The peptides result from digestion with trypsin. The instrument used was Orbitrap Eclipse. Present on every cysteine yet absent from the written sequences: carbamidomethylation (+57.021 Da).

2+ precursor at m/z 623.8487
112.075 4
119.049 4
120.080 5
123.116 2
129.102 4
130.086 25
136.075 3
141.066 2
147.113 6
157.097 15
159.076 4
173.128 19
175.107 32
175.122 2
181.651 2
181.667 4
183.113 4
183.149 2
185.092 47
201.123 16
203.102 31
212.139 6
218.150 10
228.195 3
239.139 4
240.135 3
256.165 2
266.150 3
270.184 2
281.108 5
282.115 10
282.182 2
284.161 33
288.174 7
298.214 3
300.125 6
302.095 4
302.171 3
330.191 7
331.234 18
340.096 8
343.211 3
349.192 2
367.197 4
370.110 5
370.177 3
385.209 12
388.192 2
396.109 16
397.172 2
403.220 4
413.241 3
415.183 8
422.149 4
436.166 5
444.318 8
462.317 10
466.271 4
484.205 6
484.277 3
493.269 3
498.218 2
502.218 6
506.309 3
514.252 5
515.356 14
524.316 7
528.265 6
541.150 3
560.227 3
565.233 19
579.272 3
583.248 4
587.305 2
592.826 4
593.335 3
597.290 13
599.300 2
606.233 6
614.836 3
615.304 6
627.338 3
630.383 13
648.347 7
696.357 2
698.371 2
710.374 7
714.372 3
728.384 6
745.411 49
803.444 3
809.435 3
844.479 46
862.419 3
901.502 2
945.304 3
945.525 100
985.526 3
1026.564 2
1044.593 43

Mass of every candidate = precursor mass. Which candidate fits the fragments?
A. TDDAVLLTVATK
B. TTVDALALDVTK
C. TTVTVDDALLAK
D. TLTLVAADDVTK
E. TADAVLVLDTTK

C, peptide TTVTVDDALLAK. b and y ions with a match: 4 for A, 5 for B, 13 for C, 1 for D and 1 for E.

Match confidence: 99%
Peak labels: 129.102 -> y1-H2O, 130.086 -> y1-NH3, 147.113 -> y1, 175.107 -> a2, 185.092 -> b2-H2O, 201.123 -> y2-NH3, 203.102 -> b2, 218.150 -> y2, 284.161 -> b3-H2O, 298.214 -> int ALL, 302.171 -> b3, 331.234 -> y3, 385.209 -> b4-H2O, 403.220 -> b4, 413.241 -> int DALL, 415.183 -> int DDAL, 444.318 -> y4, 484.277 -> b5-H2O, 515.356 -> y5, 599.300 -> b6-H2O, 630.383 -> y6, 728.384 -> y7-NH3, 745.411 -> y7, 844.479 -> y8, 945.525 -> y9, 1044.593 -> y10